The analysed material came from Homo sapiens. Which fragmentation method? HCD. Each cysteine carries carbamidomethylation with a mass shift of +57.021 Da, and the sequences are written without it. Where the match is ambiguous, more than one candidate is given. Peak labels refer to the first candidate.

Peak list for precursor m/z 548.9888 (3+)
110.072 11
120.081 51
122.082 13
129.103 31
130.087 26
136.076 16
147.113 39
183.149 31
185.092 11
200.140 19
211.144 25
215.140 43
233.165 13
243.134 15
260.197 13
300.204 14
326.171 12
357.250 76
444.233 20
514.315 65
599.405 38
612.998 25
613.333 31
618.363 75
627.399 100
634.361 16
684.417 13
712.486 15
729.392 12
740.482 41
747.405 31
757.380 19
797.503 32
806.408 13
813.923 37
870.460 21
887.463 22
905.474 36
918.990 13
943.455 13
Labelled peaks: [(147.113, "y1"), (260.197, "y2"), (357.250, "y3"), (618.363, "y6"), (747.405, "y7"), (905.474, "y9"), (514.315, "b4"), (627.399, "b5"), (740.482, "b6"), (797.503, "b7"), (129.103, "y1-H2O"), (130.087, "y1-NH3"), (729.392, "y7-H2O"), (887.463, "y9-H2O"), (444.233, "y9-H2O^2"), (599.405, "a5"), (712.486, "a6"), (183.149, "int PL-CO"), (211.144, "int PL"), (120.081, "imm F")]
Candidates, best first:
* PRLFILGTEGGFPLK (99%)
Explained intensity: 68%
Backbone bonds with an ion: 9 of 14
Protein's organism: Homo sapiens
Order taken from the database: P1-F4, G10-F12